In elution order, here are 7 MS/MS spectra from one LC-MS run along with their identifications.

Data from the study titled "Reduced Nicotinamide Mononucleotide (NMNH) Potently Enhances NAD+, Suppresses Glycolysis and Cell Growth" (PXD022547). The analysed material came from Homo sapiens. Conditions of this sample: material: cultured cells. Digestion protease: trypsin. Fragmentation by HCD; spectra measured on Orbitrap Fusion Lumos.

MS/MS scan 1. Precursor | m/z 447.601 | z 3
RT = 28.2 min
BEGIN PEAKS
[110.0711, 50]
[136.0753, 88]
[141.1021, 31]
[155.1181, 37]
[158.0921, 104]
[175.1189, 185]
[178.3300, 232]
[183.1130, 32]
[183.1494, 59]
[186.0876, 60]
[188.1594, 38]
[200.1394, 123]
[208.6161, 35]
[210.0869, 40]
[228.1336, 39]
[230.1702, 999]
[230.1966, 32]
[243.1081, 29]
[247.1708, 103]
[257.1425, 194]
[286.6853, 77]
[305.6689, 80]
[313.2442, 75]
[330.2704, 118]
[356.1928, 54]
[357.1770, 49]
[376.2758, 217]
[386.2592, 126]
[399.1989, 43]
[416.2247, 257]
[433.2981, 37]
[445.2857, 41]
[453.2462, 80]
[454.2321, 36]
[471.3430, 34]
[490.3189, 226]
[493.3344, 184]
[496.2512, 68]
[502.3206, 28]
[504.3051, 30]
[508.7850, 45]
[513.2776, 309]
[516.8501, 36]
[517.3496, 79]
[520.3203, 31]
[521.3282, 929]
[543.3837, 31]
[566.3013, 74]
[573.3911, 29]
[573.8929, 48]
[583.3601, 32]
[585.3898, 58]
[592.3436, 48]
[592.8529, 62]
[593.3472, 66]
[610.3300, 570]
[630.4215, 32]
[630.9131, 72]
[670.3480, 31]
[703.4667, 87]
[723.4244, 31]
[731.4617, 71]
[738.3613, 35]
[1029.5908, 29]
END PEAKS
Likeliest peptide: K(tmt)YPLPPPSGR
Probability correct: 85%
Other candidates: (tmt)-KYPLPPPSGR (confidence 5%)
Positional isomers that this scan does not fully resolve.
Mods: a TMT 6/10/11-plex tag on K1
Peaks accounted for (first sequence):
BEGIN PEAKS
[110.0711, 50] "n/a"
[136.0753, 88] "immonium Y"
[141.1021, 31] "n/a"
[155.1181, 37] "n/a"
[158.0921, 104] "y1-NH3"
[175.1189, 185] "y1"
[178.3300, 232] "n/a"
[183.1130, 32] "n/a"
[183.1494, 59] "n/a"
[186.0876, 60] "n/a"
[188.1594, 38] "n/a"
[200.1394, 123] "n/a"
[208.6161, 35] "y4²⁺"
[210.0869, 40] "n/a"
[228.1336, 39] "n/a"
[230.1702, 999] "tag ion"
[230.1966, 32] "n/a"
[243.1081, 29] "n/a"
[247.1708, 103] "n/a"
[257.1425, 194] "y5²⁺"
[286.6853, 77] "n/a"
[305.6689, 80] "y6²⁺"
[313.2442, 75] "n/a"
[330.2704, 118] "a1"
[356.1928, 54] "n/a"
[357.1770, 49] "n/a"
[376.2758, 217] "n/a"
[386.2592, 126] "n/a"
[399.1989, 43] "y4-NH3"
[416.2247, 257] "y4"
[433.2981, 37] "n/a"
[445.2857, 41] "n/a"
[453.2462, 80] "n/a"
[454.2321, 36] "n/a"
[471.3430, 34] "n/a"
[490.3189, 226] "n/a"
[493.3344, 184] "a2"
[496.2512, 68] "y5-NH3"
[502.3206, 28] "n/a"
[504.3051, 30] "b2-NH3"
[508.7850, 45] "n/a"
[513.2776, 309] "y5"
[516.8501, 36] "n/a"
[517.3496, 79] "n/a"
[520.3203, 31] "n/a"
[521.3282, 929] "b2"
[543.3837, 31] "n/a"
[566.3013, 74] "n/a"
[573.3911, 29] "n/a"
[573.8929, 48] "n/a"
[583.3601, 32] "n/a"
[585.3898, 58] "n/a"
[592.3436, 48] "n/a"
[592.8529, 62] "n/a"
[593.3472, 66] "n/a"
[610.3300, 570] "y6"
[630.4215, 32] "n/a"
[630.9131, 72] "n/a"
[670.3480, 31] "n/a"
[703.4667, 87] "a4"
[723.4244, 31] "n/a"
[731.4617, 71] "b4"
[738.3613, 35] "n/a"
[1029.5908, 29] "n/a"
END PEAKS

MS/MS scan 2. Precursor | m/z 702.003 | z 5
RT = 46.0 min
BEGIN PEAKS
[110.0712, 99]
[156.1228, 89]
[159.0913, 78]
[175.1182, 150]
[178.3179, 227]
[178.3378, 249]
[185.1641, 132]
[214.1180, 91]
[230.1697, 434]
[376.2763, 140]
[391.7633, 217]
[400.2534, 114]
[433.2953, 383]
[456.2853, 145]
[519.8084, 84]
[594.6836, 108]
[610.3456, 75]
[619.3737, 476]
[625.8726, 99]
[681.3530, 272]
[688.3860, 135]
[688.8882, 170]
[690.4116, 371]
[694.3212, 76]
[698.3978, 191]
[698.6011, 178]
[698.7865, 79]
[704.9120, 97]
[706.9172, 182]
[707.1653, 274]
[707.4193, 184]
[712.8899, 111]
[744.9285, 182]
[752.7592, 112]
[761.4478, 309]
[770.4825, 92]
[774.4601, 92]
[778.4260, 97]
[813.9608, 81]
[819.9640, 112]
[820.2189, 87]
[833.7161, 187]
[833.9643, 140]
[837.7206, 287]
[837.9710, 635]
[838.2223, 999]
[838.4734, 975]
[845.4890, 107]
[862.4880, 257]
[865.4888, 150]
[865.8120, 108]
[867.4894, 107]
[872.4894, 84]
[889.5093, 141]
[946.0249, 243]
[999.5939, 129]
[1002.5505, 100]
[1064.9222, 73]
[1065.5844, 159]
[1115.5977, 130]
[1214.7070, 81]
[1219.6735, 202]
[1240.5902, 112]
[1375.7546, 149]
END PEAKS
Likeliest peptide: (tmt)-AHQDK(tmt)WAEK(tmt)PAFGTPLEEHLK(tmt)R at M+1
Probability correct: 90%
Mods: a TMT 6/10/11-plex tag on the N-terminus, a TMT 6/10/11-plex tag on K5, a TMT 6/10/11-plex tag on K9 and a TMT 6/10/11-plex tag on K21
Peaks accounted for:
BEGIN PEAKS
[110.0712, 99] "immonium H"
[156.1228, 89] "n/a"
[159.0913, 78] "immonium W"
[175.1182, 150] "y1"
[178.3179, 227] "n/a"
[178.3378, 249] "n/a"
[185.1641, 132] "n/a"
[214.1180, 91] "n/a"
[230.1697, 434] "tag ion"
[376.2763, 140] "n/a"
[391.7633, 217] "y4²⁺"
[400.2534, 114] "n/a"
[433.2953, 383] "n/a"
[456.2853, 145] "y5²⁺"
[519.8084, 84] "b5²⁺"
[594.6836, 108] "b9³⁺"
[610.3456, 75] "n/a"
[619.3737, 476] "n/a"
[625.8726, 99] "y8²⁺"
[681.3530, 272] "b4"
[688.3860, 135] "n/a"
[688.8882, 170] "n/a"
[690.4116, 371] "n/a"
[694.3212, 76] "n/a"
[698.3978, 191] "prec-NH3⁵⁺"
[698.6011, 178] "prec-NH3⁵⁺ isotope"
[698.7865, 79] "n/a"
[704.9120, 97] "y10²⁺"
[706.9172, 182] "n/a"
[707.1653, 274] "n/a"
[707.4193, 184] "n/a"
[712.8899, 111] "b8²⁺"
[744.9285, 182] "n/a"
[752.7592, 112] "n/a"
[761.4478, 309] "n/a"
[770.4825, 92] "n/a"
[774.4601, 92] "n/a"
[778.4260, 97] "n/a"
[813.9608, 81] "y12²⁺"
[819.9640, 112] "n/a"
[820.2189, 87] "n/a"
[833.7161, 187] "n/a"
[833.9643, 140] "n/a"
[837.7206, 287] "n/a"
[837.9710, 635] "n/a"
[838.2223, 999] "n/a"
[838.4734, 975] "n/a"
[845.4890, 107] "n/a"
[862.4880, 257] "y13²⁺"
[865.4888, 150] "b17³⁺"
[865.8120, 108] "n/a"
[867.4894, 107] "n/a"
[872.4894, 84] "n/a"
[889.5093, 141] "n/a"
[946.0249, 243] "n/a"
[999.5939, 129] "n/a"
[1002.5505, 100] "n/a"
[1064.9222, 73] "n/a"
[1065.5844, 159] "n/a"
[1115.5977, 130] "n/a"
[1214.7070, 81] "n/a"
[1219.6735, 202] "n/a"
[1240.5902, 112] "n/a"
[1375.7546, 149] "n/a"
END PEAKS

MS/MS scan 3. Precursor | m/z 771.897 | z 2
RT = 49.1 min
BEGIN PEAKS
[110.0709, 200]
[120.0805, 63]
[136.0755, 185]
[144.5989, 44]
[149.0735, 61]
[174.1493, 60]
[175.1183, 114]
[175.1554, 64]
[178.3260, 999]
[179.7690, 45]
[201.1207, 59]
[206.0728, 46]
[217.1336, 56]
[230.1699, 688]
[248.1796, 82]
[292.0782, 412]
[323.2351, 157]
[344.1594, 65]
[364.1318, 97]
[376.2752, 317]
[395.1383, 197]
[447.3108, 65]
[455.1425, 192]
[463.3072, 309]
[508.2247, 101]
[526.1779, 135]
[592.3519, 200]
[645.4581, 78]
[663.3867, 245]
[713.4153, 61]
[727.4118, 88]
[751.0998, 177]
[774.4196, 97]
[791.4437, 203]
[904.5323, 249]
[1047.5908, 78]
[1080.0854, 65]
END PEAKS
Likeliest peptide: MC(cam)YAIIQAESK(tmt)
Probability correct: 99%
Mods: carbamidomethylation on C2 and a TMT 6/10/11-plex tag on K11
Peaks accounted for:
BEGIN PEAKS
[110.0709, 200] "n/a"
[120.0805, 63] "n/a"
[136.0755, 185] "immonium Y"
[144.5989, 44] "n/a"
[149.0735, 61] "n/a"
[174.1493, 60] "n/a"
[175.1183, 114] "n/a"
[175.1554, 64] "n/a"
[178.3260, 999] "n/a"
[179.7690, 45] "n/a"
[201.1207, 59] "n/a"
[206.0728, 46] "n/a"
[217.1336, 56] "n/a"
[230.1699, 688] "tag ion"
[248.1796, 82] "n/a"
[292.0782, 412] "b2"
[323.2351, 157] "n/a"
[344.1594, 65] "n/a"
[364.1318, 97] "n/a"
[376.2752, 317] "y1"
[395.1383, 197] "int. C(cam)YA"
[447.3108, 65] "n/a"
[455.1425, 192] "b3"
[463.3072, 309] "y2"
[508.2247, 101] "int. C(cam)YAI"
[526.1779, 135] "b4"
[592.3519, 200] "y3"
[645.4581, 78] "n/a"
[663.3867, 245] "y4"
[713.4153, 61] "n/a"
[727.4118, 88] "n/a"
[751.0998, 177] "n/a"
[774.4196, 97] "y5-NH3"
[791.4437, 203] "y5"
[904.5323, 249] "y6"
[1047.5908, 78] "n/a"
[1080.0854, 65] "n/a"
END PEAKS

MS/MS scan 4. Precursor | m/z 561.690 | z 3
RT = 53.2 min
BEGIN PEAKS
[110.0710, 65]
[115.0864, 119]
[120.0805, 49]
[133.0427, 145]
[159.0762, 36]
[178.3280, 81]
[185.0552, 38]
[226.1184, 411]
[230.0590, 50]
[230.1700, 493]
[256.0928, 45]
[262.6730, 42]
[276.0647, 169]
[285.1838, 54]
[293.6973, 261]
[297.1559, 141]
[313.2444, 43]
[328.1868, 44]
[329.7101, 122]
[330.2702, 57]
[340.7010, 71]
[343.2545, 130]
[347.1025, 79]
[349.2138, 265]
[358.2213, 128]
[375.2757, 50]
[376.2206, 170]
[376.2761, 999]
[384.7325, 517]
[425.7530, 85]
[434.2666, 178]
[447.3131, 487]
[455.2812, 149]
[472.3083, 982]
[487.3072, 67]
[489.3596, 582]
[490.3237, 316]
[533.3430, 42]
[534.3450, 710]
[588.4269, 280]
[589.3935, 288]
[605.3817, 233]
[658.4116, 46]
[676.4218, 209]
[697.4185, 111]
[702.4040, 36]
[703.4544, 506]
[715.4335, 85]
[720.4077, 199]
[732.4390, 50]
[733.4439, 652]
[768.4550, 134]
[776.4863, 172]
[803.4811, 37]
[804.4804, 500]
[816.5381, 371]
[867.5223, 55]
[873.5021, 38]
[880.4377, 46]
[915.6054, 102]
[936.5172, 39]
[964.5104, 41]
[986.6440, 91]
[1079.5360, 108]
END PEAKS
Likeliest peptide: K(tmt)NPQAVLDVLK(tmt)
Probability correct: 90%
Other candidates: (tmt)-KNPQAVLDVLK(tmt) (confidence 10%)
Positional isomers that this scan does not fully resolve.
Mods: a TMT 6/10/11-plex tag on K1 and a TMT 6/10/11-plex tag on K11
Peaks accounted for (first sequence):
BEGIN PEAKS
[110.0710, 65] "n/a"
[115.0864, 119] "n/a"
[120.0805, 49] "n/a"
[133.0427, 145] "n/a"
[159.0762, 36] "n/a"
[178.3280, 81] "n/a"
[185.0552, 38] "n/a"
[226.1184, 411] "int. PQ"
[230.0590, 50] "n/a"
[230.1700, 493] "tag ion"
[256.0928, 45] "n/a"
[262.6730, 42] "n/a"
[276.0647, 169] "n/a"
[285.1838, 54] "b3²⁺"
[293.6973, 261] "n/a"
[297.1559, 141] "int. PQA"
[313.2444, 43] "n/a"
[328.1868, 44] "int. VLD"
[329.7101, 122] "n/a"
[330.2702, 57] "a1"
[340.7010, 71] "b4-NH3²⁺"
[343.2545, 130] "n/a"
[347.1025, 79] "n/a"
[349.2138, 265] "b4²⁺"
[358.2213, 128] "n/a"
[375.2757, 50] "n/a"
[376.2206, 170] "b5-NH3²⁺"
[376.2761, 999] "y1"
[384.7325, 517] "b5²⁺"
[425.7530, 85] "b6-NH3²⁺"
[434.2666, 178] "b6²⁺"
[447.3131, 487] "n/a"
[455.2812, 149] "b2-NH3"
[472.3083, 982] "b2"
[487.3072, 67] "n/a"
[489.3596, 582] "y2"
[490.3237, 316] "n/a"
[533.3430, 42] "n/a"
[534.3450, 710] "n/a"
[588.4269, 280] "y3"
[589.3935, 288] "n/a"
[605.3817, 233] "n/a"
[658.4116, 46] "n/a"
[676.4218, 209] "n/a"
[697.4185, 111] "b4"
[702.4040, 36] "n/a"
[703.4544, 506] "y4"
[715.4335, 85] "n/a"
[720.4077, 199] "n/a"
[732.4390, 50] "n/a"
[733.4439, 652] "n/a"
[768.4550, 134] "b5"
[776.4863, 172] "n/a"
[803.4811, 37] "n/a"
[804.4804, 500] "n/a"
[816.5381, 371] "y5"
[867.5223, 55] "b6"
[873.5021, 38] "n/a"
[880.4377, 46] "n/a"
[915.6054, 102] "y6"
[936.5172, 39] "n/a"
[964.5104, 41] "n/a"
[986.6440, 91] "y7"
[1079.5360, 108] "n/a"
END PEAKS

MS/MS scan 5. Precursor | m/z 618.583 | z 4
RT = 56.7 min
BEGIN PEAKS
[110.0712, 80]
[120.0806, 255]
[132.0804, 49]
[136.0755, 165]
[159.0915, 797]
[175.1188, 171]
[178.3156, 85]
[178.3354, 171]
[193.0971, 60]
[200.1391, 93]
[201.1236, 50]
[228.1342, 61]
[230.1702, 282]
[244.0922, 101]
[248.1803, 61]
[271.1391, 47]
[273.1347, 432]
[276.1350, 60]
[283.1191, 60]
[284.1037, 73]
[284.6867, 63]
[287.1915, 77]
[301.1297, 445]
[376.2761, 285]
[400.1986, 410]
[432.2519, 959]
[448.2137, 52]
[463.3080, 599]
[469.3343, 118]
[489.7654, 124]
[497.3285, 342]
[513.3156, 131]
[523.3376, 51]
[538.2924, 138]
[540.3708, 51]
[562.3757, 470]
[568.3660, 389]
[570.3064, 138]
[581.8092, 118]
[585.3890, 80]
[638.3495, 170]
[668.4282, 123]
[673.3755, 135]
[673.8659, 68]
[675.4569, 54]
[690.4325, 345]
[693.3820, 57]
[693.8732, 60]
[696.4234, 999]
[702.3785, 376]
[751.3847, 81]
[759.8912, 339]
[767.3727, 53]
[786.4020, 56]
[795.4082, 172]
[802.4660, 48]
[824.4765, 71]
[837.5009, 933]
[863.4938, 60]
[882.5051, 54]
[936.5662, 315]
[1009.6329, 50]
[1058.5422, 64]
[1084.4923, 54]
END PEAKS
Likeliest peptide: (tmt)-GPIAQWADGAISPN(deam)GHRPQLR
Probability correct: 99%
Mods: a TMT 6/10/11-plex tag on the N-terminus and deamidation on N14
Peaks accounted for:
BEGIN PEAKS
[110.0712, 80] "immonium H"
[120.0806, 255] "n/a"
[132.0804, 49] "n/a"
[136.0755, 165] "n/a"
[159.0915, 797] "immonium W"
[175.1188, 171] "y1"
[178.3156, 85] "n/a"
[178.3354, 171] "n/a"
[193.0971, 60] "n/a"
[200.1391, 93] "n/a"
[201.1236, 50] "int. IS"
[228.1342, 61] "n/a"
[230.1702, 282] "tag ion"
[244.0922, 101] "int. ADG"
[248.1803, 61] "n/a"
[271.1391, 47] "n/a"
[273.1347, 432] "n/a"
[276.1350, 60] "n/a"
[283.1191, 60] "n/a"
[284.1037, 73] "n/a"
[284.6867, 63] "n/a"
[287.1915, 77] "b1"
[301.1297, 445] "n/a"
[376.2761, 285] "n/a"
[400.1986, 410] "n/a"
[432.2519, 959] "y7²⁺"
[448.2137, 52] "n/a"
[463.3080, 599] "n/a"
[469.3343, 118] "a3"
[489.7654, 124] "y8²⁺"
[497.3285, 342] "b3"
[513.3156, 131] "y4"
[523.3376, 51] "n/a"
[538.2924, 138] "y9²⁺"
[540.3708, 51] "a4"
[562.3757, 470] "n/a"
[568.3660, 389] "b4"
[570.3064, 138] "n/a"
[581.8092, 118] "y10²⁺"
[585.3890, 80] "n/a"
[638.3495, 170] "y11²⁺"
[668.4282, 123] "a5"
[673.3755, 135] "n/a"
[673.8659, 68] "y12²⁺"
[675.4569, 54] "n/a"
[690.4325, 345] "n/a"
[693.3820, 57] "n/a"
[693.8732, 60] "n/a"
[696.4234, 999] "b5"
[702.3785, 376] "y13²⁺"
[751.3847, 81] "y14-NH3²⁺"
[759.8912, 339] "y14²⁺"
[767.3727, 53] "n/a"
[786.4020, 56] "y15-H2O²⁺"
[795.4082, 172] "y15²⁺"
[802.4660, 48] "n/a"
[824.4765, 71] "n/a"
[837.5009, 933] "n/a"
[863.4938, 60] "y7"
[882.5051, 54] "b6"
[936.5662, 315] "n/a"
[1009.6329, 50] "n/a"
[1058.5422, 64] "y9-NH3"
[1084.4923, 54] "n/a"
END PEAKS

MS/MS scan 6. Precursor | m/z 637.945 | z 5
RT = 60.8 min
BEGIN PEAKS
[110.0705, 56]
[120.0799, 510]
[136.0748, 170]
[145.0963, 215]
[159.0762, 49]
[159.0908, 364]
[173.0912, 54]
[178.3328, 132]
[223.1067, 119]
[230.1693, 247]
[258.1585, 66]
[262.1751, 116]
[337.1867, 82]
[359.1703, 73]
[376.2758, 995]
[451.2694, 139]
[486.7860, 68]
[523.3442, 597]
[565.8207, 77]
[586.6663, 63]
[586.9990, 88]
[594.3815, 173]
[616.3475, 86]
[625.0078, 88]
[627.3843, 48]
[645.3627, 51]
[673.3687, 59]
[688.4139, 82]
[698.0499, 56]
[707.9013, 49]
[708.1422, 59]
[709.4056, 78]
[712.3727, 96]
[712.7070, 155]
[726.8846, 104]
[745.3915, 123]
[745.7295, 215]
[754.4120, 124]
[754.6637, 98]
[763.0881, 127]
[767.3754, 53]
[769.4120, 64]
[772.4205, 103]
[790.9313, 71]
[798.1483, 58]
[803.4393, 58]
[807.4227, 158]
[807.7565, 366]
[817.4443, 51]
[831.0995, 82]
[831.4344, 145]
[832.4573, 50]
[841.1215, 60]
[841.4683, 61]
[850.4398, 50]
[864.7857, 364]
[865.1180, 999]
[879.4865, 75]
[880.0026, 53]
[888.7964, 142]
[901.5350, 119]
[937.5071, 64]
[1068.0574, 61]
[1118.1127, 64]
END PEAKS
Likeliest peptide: TAWVFDDK(tmt)YK(tmt)RPGYGAYDAFK(tmt)
Probability correct: 85%
Mods: a TMT 6/10/11-plex tag on K8, a TMT 6/10/11-plex tag on K10 and a TMT 6/10/11-plex tag on K21
Peaks accounted for:
BEGIN PEAKS
[110.0705, 56] "n/a"
[120.0799, 510] "immonium F"
[136.0748, 170] "immonium Y"
[145.0963, 215] "a2"
[159.0762, 49] "n/a"
[159.0908, 364] "immonium W"
[173.0912, 54] "b2"
[178.3328, 132] "n/a"
[223.1067, 119] "n/a"
[230.1693, 247] "tag ion"
[258.1585, 66] "n/a"
[262.1751, 116] "y2²⁺"
[337.1867, 82] "n/a"
[359.1703, 73] "b3"
[376.2758, 995] "y1"
[451.2694, 139] "n/a"
[486.7860, 68] "n/a"
[523.3442, 597] "y2"
[565.8207, 77] "n/a"
[586.6663, 63] "n/a"
[586.9990, 88] "n/a"
[594.3815, 173] "y3"
[616.3475, 86] "n/a"
[625.0078, 88] "n/a"
[627.3843, 48] "n/a"
[645.3627, 51] "n/a"
[673.3687, 59] "n/a"
[688.4139, 82] "n/a"
[698.0499, 56] "n/a"
[707.9013, 49] "n/a"
[708.1422, 59] "n/a"
[709.4056, 78] "y4"
[712.3727, 96] "n/a"
[712.7070, 155] "n/a"
[726.8846, 104] "n/a"
[745.3915, 123] "n/a"
[745.7295, 215] "n/a"
[754.4120, 124] "n/a"
[754.6637, 98] "n/a"
[763.0881, 127] "n/a"
[767.3754, 53] "n/a"
[769.4120, 64] "n/a"
[772.4205, 103] "n/a"
[790.9313, 71] "n/a"
[798.1483, 58] "n/a"
[803.4393, 58] "n/a"
[807.4227, 158] "n/a"
[807.7565, 366] "n/a"
[817.4443, 51] "n/a"
[831.0995, 82] "n/a"
[831.4344, 145] "n/a"
[832.4573, 50] "n/a"
[841.1215, 60] "n/a"
[841.4683, 61] "n/a"
[850.4398, 50] "n/a"
[864.7857, 364] "b18³⁺"
[865.1180, 999] "b18³⁺ isotope"
[879.4865, 75] "n/a"
[880.0026, 53] "n/a"
[888.7964, 142] "n/a"
[901.5350, 119] "n/a"
[937.5071, 64] "n/a"
[1068.0574, 61] "n/a"
[1118.1127, 64] "n/a"
END PEAKS

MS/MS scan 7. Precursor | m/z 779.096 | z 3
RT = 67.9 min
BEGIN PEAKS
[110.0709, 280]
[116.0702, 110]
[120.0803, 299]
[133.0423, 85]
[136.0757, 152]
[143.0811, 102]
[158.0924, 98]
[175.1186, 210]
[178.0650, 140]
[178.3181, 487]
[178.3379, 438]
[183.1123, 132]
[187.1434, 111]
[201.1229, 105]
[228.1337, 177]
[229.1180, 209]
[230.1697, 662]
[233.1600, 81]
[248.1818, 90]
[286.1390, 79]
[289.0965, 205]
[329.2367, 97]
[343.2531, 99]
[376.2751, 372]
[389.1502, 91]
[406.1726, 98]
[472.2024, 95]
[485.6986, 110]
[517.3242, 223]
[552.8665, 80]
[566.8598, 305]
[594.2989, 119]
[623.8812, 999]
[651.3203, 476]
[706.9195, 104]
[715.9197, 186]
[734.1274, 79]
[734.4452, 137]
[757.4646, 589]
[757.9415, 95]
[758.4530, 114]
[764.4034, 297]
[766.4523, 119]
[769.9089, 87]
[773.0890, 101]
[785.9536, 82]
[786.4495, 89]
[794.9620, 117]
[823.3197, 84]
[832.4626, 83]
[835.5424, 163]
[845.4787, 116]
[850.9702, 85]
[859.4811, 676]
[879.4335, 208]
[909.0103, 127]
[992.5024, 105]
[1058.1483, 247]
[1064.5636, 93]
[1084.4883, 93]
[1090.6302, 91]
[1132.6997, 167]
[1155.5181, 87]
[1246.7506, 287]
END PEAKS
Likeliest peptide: (tmt)-K(tmt)TFPTVNPSTGEVIC(cam)QV
Probability correct: 99%
Mods: a TMT 6/10/11-plex tag on the N-terminus, a TMT 6/10/11-plex tag on K1 and carbamidomethylation on C15
Peaks accounted for:
BEGIN PEAKS
[110.0709, 280] "n/a"
[116.0702, 110] "n/a"
[120.0803, 299] "immonium F"
[133.0423, 85] "immonium C(cam)"
[136.0757, 152] "n/a"
[143.0811, 102] "n/a"
[158.0924, 98] "n/a"
[175.1186, 210] "n/a"
[178.0650, 140] "n/a"
[178.3181, 487] "n/a"
[178.3379, 438] "n/a"
[183.1123, 132] "n/a"
[187.1434, 111] "n/a"
[201.1229, 105] "n/a"
[228.1337, 177] "y2-H2O"
[229.1180, 209] "y2-NH3"
[230.1697, 662] "tag ion"
[233.1600, 81] "n/a"
[248.1818, 90] "n/a"
[286.1390, 79] "int. PST"
[289.0965, 205] "n/a"
[329.2367, 97] "n/a"
[343.2531, 99] "n/a"
[376.2751, 372] "n/a"
[389.1502, 91] "y3-NH3"
[406.1726, 98] "y3"
[472.2024, 95] "int. PSTGE"
[485.6986, 110] "n/a"
[517.3242, 223] "b5²⁺"
[552.8665, 80] "n/a"
[566.8598, 305] "b6²⁺"
[594.2989, 119] "n/a"
[623.8812, 999] "b7²⁺"
[651.3203, 476] "n/a"
[706.9195, 104] "b9-H2O²⁺"
[715.9197, 186] "b9²⁺"
[734.1274, 79] "n/a"
[734.4452, 137] "n/a"
[757.4646, 589] "n/a"
[757.9415, 95] "b10-NH3²⁺"
[758.4530, 114] "n/a"
[764.4034, 297] "n/a"
[766.4523, 119] "b10²⁺"
[769.9089, 87] "n/a"
[773.0890, 101] "prec-H2O³⁺"
[785.9536, 82] "b11-H2O²⁺"
[786.4495, 89] "b11-NH3²⁺"
[794.9620, 117] "b11²⁺"
[823.3197, 84] "n/a"
[832.4626, 83] "n/a"
[835.5424, 163] "b3"
[845.4787, 116] "n/a"
[850.9702, 85] "b12-NH3²⁺"
[859.4811, 676] "b12²⁺"
[879.4335, 208] "n/a"
[909.0103, 127] "b13²⁺"
[992.5024, 105] "n/a"
[1058.1483, 247] "n/a"
[1064.5636, 93] "n/a"
[1084.4883, 93] "n/a"
[1090.6302, 91] "n/a"
[1132.6997, 167] "b6"
[1155.5181, 87] "n/a"
[1246.7506, 287] "b7"
END PEAKS